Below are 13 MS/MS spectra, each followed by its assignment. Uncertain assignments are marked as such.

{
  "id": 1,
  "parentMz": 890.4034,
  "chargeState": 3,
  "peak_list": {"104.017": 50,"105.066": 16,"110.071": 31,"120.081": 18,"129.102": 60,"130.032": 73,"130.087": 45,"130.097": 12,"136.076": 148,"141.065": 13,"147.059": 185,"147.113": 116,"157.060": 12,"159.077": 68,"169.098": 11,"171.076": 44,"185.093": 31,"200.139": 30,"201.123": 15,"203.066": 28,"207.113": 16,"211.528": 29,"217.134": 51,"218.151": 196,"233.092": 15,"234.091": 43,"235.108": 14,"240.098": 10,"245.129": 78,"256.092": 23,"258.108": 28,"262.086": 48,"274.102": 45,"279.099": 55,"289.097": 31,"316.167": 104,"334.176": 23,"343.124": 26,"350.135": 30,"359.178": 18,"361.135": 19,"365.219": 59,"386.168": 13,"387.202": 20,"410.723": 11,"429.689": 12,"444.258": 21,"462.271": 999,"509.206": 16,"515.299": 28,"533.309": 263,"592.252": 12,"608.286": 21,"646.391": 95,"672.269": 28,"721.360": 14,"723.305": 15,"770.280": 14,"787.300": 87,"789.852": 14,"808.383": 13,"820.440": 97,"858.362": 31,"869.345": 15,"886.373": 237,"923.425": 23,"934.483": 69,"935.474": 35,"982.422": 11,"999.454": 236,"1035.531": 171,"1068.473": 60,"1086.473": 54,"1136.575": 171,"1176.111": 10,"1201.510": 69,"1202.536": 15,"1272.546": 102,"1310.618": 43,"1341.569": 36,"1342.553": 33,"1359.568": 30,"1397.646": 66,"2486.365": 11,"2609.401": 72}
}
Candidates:
* YDAANHDVISN[+0.9840]ASC[+71.0371]TTNC[+71.0371]LAPFAK, 0.90
From protein: Glyceraldehyde-3-phosphate dehydrogenase 1 (gapA, P09124)
Annotation: 147.113 y1 | 218.151 y2 | 365.219 y3 | 462.271 y4 | 533.309 y5 | 646.391 y6 | 820.440 y7 | 410.723 y7(2+) | 934.483 y8 | 1035.531 y9 | 1136.575 y10 | 1310.618 y11 | 1397.646 y12 | 279.099 b2 | 350.135 b3 | 672.269 b6 | 787.300 b7 | 886.373 b8 | 999.454 b9 | 1086.473 b10 | 1201.510 b11 | 1272.546 b12 | 1359.568 b13 | 129.102 y1-18 | 130.087 y1-17 | 200.139 y2-18 | 201.123 y2-17 | 444.258 y4-18 | 770.280 b7-17 | 869.345 b8-17 | 982.422 b9-17 | 1068.473 b10-18 | 592.252 b11-18(2+) | 1341.569 b13-18 | 1342.553 b13-17 | 141.065 int(AS-18) | 159.077 int(AS) | 169.098 int(AP) | 203.066 int(SN[+0.9840]) | 217.134 int(PF-28) | 234.091 int(SC[+71.0371]-28) | 245.129 int(PF) | 256.092 int(SN[+0.9840]A-18) | 258.108 int(DAA) | 262.086 int(SC[+71.0371]) | 274.102 int(SN[+0.9840]A) | 289.097 int(NC[+71.0371]) | 316.167 int(APF) | 359.178 int(C[+71.0371]LA) | 361.135 int(SN[+0.9840]AS) | 387.202 int(APFA) | 110.071 H immonium | 120.081 F immonium | 136.076 Y immonium

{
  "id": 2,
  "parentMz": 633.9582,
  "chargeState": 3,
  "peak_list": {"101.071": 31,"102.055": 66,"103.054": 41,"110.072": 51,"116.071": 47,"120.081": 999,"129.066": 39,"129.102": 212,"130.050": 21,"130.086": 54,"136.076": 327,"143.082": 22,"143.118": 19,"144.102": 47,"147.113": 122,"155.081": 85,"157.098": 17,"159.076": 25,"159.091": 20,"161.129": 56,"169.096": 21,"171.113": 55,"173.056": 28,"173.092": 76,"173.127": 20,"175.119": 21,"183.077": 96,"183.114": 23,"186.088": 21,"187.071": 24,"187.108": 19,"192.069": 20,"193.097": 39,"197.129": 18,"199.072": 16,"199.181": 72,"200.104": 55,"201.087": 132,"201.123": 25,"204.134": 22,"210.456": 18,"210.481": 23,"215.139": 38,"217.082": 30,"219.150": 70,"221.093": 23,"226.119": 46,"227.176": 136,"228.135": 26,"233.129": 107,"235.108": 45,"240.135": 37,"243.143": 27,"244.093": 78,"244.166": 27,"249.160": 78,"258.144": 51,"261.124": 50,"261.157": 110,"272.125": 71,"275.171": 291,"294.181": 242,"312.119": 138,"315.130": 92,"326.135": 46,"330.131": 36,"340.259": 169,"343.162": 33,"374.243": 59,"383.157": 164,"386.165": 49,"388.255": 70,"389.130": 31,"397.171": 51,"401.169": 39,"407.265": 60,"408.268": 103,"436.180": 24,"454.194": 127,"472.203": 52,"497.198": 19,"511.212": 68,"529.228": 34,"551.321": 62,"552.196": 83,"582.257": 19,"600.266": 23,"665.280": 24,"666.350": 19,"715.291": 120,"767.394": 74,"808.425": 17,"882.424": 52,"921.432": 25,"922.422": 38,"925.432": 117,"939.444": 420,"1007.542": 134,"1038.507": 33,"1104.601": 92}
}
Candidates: none found

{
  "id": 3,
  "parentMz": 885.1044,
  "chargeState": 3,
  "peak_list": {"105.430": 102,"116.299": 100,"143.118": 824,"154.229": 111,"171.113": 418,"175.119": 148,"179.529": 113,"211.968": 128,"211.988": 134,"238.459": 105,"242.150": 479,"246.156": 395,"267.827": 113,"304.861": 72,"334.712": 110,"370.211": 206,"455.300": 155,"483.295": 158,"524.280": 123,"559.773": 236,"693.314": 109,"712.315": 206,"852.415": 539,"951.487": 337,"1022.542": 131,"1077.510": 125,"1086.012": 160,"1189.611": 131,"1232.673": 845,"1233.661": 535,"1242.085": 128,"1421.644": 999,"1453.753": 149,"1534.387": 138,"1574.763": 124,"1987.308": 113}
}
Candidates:
* AVAAGIVGVQVDGMDPLAVYAATAEAR and a calcium ion in place of two protons (+37.947 Da), position not fixed by the fragments, 0.40
Annotation: 175.119 y1 | 246.156 y2 | 852.415 y8 | 951.487 y9 | 1022.542 y10 | 1232.673 y12 | 693.314 y13(2+) | 1086.012 y21(2+) | 1242.085 y25(2+) | 171.113 b2 | 242.150 b3 | 370.211 b5 | 483.295 b6 | 1421.644 b15 | 1077.510 y21-17(2+) | 143.118 a2 | 455.300 a6

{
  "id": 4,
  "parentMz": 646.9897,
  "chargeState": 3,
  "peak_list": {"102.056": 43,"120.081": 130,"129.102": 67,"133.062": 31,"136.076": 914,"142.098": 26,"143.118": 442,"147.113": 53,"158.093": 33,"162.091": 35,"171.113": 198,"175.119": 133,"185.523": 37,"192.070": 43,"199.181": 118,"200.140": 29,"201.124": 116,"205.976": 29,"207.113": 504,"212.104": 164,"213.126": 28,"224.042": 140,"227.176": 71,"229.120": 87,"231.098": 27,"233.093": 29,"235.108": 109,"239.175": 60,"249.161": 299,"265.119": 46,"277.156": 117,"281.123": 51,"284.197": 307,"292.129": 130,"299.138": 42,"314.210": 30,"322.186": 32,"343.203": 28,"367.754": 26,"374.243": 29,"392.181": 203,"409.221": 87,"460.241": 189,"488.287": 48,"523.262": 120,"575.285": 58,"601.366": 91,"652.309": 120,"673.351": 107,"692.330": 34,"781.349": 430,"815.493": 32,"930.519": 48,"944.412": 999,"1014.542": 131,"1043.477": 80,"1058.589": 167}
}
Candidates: unknown

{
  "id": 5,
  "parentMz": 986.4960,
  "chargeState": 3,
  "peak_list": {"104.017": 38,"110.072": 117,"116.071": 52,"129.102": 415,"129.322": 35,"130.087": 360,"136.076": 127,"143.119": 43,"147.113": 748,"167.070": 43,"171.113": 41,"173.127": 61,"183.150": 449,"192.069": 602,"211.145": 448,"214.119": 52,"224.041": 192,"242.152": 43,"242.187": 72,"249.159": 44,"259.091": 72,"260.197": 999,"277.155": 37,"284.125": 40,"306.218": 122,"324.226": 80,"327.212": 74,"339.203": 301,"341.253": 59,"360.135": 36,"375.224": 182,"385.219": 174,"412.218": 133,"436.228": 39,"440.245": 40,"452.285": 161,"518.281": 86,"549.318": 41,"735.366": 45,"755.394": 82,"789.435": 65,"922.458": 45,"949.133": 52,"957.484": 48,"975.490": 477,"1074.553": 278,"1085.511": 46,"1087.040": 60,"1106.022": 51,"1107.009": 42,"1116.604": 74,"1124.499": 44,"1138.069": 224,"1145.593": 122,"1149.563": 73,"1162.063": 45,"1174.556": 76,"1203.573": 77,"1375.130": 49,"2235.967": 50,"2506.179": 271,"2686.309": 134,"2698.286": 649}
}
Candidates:
* LPIQTGHSE(+14.02)SVYIEVDRDDATVE(+14.02)DIK, 0.30
Annotation: 147.113 y1 | 260.197 y2 | 375.224 y3 | 518.281 y4 | 789.435 y7 | 1106.022 y19(2+) | 1174.556 y20(2+) | 2506.179 y22 | 211.145 b2 | 324.226 b3 | 452.285 b4 | 2698.286 b24 | 129.102 y1-18 | 130.087 y1-17 | 242.187 y2-18 | 306.218 b3-18 | 1145.593 b11-18 | 1162.063 b21-18(2+) | 183.150 a2 | 242.152 int(IQ) | 249.159 int(YI-28) | 259.091 int(E(+14.02)D) | 277.155 int(YI) | 339.203 int(PIQ) | 110.072 H immonium | 136.076 Y immonium

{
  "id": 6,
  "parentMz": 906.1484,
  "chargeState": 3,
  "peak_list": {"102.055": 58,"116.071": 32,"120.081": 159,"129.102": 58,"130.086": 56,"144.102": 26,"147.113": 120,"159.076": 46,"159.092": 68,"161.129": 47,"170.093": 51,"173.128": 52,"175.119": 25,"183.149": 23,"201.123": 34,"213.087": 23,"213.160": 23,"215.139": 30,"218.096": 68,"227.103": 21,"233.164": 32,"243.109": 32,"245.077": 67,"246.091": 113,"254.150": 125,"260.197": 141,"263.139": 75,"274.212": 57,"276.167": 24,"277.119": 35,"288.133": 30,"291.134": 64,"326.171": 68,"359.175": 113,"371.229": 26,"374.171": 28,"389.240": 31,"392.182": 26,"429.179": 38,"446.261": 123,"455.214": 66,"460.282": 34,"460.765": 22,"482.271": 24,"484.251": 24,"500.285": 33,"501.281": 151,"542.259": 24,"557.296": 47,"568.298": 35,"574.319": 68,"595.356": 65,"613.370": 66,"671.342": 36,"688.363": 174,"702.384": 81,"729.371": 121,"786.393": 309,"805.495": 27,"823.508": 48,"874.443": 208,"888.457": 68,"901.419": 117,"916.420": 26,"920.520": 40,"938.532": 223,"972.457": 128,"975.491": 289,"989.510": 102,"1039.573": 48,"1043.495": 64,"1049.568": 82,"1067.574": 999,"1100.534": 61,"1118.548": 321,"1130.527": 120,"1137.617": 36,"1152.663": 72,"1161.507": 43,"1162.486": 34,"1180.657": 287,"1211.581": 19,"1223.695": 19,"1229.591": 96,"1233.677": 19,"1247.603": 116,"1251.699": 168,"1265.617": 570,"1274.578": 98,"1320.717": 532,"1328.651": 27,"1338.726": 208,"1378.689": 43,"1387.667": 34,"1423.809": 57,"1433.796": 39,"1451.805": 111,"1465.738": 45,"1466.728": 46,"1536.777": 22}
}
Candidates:
* ETLRLPLDEIASIFE(+14.02)TWNQGELK, 0.90
Intensity explained: 72%
From protein: 6-phosphogluconate dehydrogenase, NAD(+)-dependent, decarboxylating (gntZ, P12013)
Annotation: 147.113 y1 | 260.197 y2 | 389.240 y3 | 446.261 y4 | 574.319 y5 | 688.363 y6 | 874.443 y7 | 975.491 y8 | 1118.548 y9 | 1265.617 y10 | 1378.689 y11 | 1465.738 y12 | 1536.777 y13 | 500.285 b4 | 613.370 b5 | 823.508 b7 | 938.532 b8 | 1067.574 b9 | 1180.657 b10 | 1251.699 b11 | 1338.726 b12 | 1451.805 b13 | 129.102 y1-18 | 130.086 y1-17 | 371.229 y3-18 | 557.296 y5-17 | 671.342 y6-17 | 1100.534 y9-18 | 1247.603 y10-18 | 213.087 b2-18 | 326.171 b3-18 | 482.271 b4-18 | 595.356 b5-18 | 805.495 b7-18 | 920.520 b8-18 | 460.765 b8-18(2+) | 1049.568 b9-18 | 1233.677 b11-18 | 1320.717 b12-18 | 1433.796 b13-18 | 102.055 a1 | 1039.573 a9 | 1152.663 a10 | 1223.695 a11 | 1423.809 a13 | 159.076 int(AS) | 173.128 int(SI-28) | 201.123 int(SI) | 215.139 int(TL) | 243.109 int(NQ) | 245.077 int(DE) | 263.139 int(FE(+14.02)-28) | 288.133 int(TW) | 291.134 int(FE(+14.02)) | 374.171 int(FE(+14.02)T-18) | 392.182 int(FE(+14.02)T) | 455.214 int(PLDE) | 568.298 int(PLDEI) | 120.081 F immonium | 159.092 W immonium

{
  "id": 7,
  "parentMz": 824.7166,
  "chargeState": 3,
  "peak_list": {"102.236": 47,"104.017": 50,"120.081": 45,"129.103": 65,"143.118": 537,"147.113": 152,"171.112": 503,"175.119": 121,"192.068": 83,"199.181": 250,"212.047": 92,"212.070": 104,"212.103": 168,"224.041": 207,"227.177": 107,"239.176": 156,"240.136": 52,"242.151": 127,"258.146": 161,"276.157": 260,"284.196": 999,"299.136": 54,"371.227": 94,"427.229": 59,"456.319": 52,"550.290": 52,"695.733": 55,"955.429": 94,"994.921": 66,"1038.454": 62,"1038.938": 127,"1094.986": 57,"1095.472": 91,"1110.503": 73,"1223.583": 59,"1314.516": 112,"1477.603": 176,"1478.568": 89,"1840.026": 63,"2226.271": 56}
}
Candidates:
* GIILSGGPNSVYDEN[+0.9840]SFRC[+71.0371]DEK, 0.85
From protein: GMP synthase [glutamine-hydrolyzing] (guaA, P29727)
Annotation: 147.113 y1 | 276.157 y2 | 955.429 y7 | 1314.516 y10 | 1477.603 y11 | 994.921 y17(2+) | 1038.454 y18(2+) | 1094.986 y19(2+) | 171.112 b2 | 284.196 b3 | 129.103 y1-18 | 258.146 y2-18 | 143.118 a2 | 199.181 int(II-28) | 212.103 int(PN) | 227.177 int(II) | 299.136 int(PNS) | 371.227 int(ILSG) | 120.081 F immonium

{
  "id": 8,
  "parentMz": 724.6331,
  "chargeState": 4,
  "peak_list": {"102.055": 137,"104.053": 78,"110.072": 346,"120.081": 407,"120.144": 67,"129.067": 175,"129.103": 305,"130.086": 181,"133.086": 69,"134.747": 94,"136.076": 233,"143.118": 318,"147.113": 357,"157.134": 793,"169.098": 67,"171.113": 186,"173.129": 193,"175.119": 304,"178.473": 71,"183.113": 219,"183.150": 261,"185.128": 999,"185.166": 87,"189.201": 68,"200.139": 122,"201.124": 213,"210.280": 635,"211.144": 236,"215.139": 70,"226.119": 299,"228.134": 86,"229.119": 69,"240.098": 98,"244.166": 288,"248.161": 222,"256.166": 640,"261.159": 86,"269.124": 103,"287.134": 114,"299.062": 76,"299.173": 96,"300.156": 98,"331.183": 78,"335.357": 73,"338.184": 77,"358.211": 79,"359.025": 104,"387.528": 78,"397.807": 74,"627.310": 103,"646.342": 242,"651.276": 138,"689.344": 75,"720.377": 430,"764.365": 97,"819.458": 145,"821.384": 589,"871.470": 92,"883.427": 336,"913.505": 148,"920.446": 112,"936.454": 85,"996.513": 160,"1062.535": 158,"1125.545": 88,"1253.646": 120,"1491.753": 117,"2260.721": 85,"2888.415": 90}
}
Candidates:
* ALAIGGTAVGTGINAHPEFGELVSE(+14.02)EITK, 0.20
* ALAIGGTAVGTGINAHPEFGELVSEE(+14.02)ITK, 0.20
These differ only in where the modification sits.
Annotation (best match): 147.113 y1 | 248.161 y2 | 720.377 y6 | 1491.753 y13 | 185.128 b2 | 256.166 b3 | 129.103 y1-18 | 130.086 y1-17 | 689.344 y12-17(2+) | 1062.535 y20-18(2+) | 157.134 a2 | 228.134 int(IGG) | 287.134 int(GGTA) | 299.173 int(INA) | 300.156 int(GEL) | 102.055 E immonium | 110.072 H immonium | 120.081 F immonium

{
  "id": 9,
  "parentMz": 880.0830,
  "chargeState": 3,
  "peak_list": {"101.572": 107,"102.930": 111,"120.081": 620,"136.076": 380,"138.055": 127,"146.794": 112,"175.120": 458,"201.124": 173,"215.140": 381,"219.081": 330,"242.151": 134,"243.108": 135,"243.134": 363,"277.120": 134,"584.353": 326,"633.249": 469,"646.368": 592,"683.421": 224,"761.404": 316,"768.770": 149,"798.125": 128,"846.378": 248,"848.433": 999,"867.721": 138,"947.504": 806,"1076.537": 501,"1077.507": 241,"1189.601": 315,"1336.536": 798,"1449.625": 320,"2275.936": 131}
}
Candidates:
* IENQEGVDNIDAILEVSDGLMVAR with a calcium ion in place of two protons (+37.947 Da); the site is not settled, 0.40
Annotation: 175.120 y1 | 646.368 y6 | 761.404 y7 | 848.433 y8 | 947.504 y9 | 1076.537 y10 | 1077.507 y20(2+) | 243.134 b2 | 1336.536 b12 | 1449.625 b13 | 215.140 a2 | 243.108 int(NQ)

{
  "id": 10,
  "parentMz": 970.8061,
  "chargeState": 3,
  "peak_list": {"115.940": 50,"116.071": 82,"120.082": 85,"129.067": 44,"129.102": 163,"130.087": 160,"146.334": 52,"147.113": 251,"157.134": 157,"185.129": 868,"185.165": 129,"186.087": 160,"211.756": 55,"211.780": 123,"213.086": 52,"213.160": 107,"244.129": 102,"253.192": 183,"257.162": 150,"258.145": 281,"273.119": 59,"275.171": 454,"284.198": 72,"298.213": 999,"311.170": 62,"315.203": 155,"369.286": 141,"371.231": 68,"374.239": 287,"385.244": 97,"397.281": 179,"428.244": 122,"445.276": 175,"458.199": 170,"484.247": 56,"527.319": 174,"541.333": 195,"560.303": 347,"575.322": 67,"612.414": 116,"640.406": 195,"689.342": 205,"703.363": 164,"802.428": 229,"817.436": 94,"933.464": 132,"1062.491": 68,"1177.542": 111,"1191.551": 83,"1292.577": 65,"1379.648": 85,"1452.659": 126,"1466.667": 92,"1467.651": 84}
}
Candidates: no confident match

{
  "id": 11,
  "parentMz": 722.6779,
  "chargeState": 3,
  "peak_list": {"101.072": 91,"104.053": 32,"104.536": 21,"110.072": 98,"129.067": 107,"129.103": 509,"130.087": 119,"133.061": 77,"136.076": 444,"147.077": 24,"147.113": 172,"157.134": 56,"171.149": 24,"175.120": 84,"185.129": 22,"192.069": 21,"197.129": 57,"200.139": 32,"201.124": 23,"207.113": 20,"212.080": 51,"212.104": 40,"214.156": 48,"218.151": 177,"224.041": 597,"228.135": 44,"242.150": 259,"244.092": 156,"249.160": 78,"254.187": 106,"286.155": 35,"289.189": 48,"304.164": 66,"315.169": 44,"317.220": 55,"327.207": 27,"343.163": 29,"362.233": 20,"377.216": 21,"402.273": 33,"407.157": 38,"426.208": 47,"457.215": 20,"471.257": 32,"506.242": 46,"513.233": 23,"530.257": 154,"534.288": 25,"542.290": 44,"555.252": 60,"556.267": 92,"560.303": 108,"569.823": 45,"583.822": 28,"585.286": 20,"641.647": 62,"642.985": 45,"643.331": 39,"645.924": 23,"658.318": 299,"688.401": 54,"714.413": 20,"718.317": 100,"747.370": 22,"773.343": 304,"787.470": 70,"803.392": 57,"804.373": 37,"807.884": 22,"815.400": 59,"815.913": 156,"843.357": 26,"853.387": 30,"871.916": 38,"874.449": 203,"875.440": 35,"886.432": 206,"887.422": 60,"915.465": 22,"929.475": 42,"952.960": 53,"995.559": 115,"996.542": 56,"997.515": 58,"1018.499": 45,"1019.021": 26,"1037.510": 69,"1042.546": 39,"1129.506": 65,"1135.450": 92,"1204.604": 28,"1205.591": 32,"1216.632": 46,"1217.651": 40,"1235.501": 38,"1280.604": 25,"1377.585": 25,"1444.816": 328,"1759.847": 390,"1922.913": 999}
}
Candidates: no confident match

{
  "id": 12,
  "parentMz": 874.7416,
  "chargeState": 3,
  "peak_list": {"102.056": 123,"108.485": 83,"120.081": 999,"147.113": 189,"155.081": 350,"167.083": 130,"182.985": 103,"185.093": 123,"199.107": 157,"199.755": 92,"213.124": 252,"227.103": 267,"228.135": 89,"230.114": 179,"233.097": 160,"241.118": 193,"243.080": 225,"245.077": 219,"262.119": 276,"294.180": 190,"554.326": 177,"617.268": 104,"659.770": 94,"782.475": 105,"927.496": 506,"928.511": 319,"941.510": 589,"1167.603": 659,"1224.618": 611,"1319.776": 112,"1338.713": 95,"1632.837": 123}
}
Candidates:
* EMEDLGFSDFNLGPEPE(+14.02)FFLFK, 0.20
* EMEDLGFSDFNLGPE(+14.02)PEFFLFK, 0.15
These differ only in where the modification sits.
Annotation (best match): 147.113 y1 | 294.180 y2 | 554.326 y4 | 941.510 y7 | 1167.603 y9 | 1224.618 y10 | 243.080 b2-18 | 102.056 a1 | 233.097 a2 | 155.081 int(GP) | 199.107 int(PE-28) | 213.124 int(PE(+14.02)-28) | 227.103 int(PE) | 228.135 int(NL) | 241.118 int(PE(+14.02)) | 245.077 int(ED) | 262.119 int(FN) | 120.081 F immonium

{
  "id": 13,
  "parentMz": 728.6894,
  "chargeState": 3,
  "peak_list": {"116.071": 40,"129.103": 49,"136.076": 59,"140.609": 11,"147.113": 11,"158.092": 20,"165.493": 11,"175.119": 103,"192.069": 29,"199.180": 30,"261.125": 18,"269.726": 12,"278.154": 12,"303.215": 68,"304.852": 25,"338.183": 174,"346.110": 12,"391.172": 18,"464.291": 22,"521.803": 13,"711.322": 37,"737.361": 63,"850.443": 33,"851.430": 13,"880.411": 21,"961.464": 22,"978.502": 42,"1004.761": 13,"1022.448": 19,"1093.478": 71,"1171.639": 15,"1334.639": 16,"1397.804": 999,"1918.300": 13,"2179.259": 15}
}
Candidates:
* KTAENDGYE(+14.02)AIQLGFDDKR, 0.15
* KTAE(+14.02)NDGYEAIQLGFDDKR, 0.15
* KTAEND(+14.02)GYEAIQLGFDDKR, 0.10
These differ only in where the modification sits.
Annotation (best match): 175.119 y1 | 303.215 y2 | 737.361 y6 | 850.443 y7 | 978.502 y8 | 1022.448 b9 | 1093.478 b10 | 1334.639 b12 | 158.092 y1-17 | 136.076 Y immonium

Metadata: organism=Bacillus subtilis subsp. subtilis str. 168. Protease: trypsin. The data come from Q Exactive.